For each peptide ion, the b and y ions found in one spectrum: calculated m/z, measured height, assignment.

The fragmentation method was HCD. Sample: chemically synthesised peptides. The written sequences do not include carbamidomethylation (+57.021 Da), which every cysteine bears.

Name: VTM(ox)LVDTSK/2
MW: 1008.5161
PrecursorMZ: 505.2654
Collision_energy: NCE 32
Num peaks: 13
147.11 11 y1
201.12 33 b2
234.14 14 y2
335.19 36 y3
348.16 9 b3
405.21 16 y7++
450.22 43 y4
455.73 44 y8++
461.24 8 b4
549.29 57 y5
662.37 100 y6
809.41 66 y7
910.46 29 y8

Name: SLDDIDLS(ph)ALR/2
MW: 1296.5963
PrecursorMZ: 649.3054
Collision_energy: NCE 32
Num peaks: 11
175.12 50 y1
201.12 100 b2
288.20 11 y2
316.15 46 b3
359.24 14 y3
431.18 64 b4
526.24 27 y4
754.35 58 y6
867.43 17 y7
982.46 37 y8
1097.49 57 y9

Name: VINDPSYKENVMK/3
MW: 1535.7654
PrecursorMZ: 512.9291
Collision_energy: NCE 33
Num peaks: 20
147.11 21 y1
213.16 15 b2
278.15 14 y2
327.20 1 b3
377.22 2 y3
442.23 2 b4
456.24 2 y7++
491.26 5 y4
499.75 6 y8++
539.28 6 b5
548.28 100 y9++
605.79 9 y10++
620.31 8 y5
662.81 28 y11++
719.36 15 y12++
748.40 8 y6
911.47 7 y7
998.50 7 y8
1095.55 16 y9
1210.58 2 y10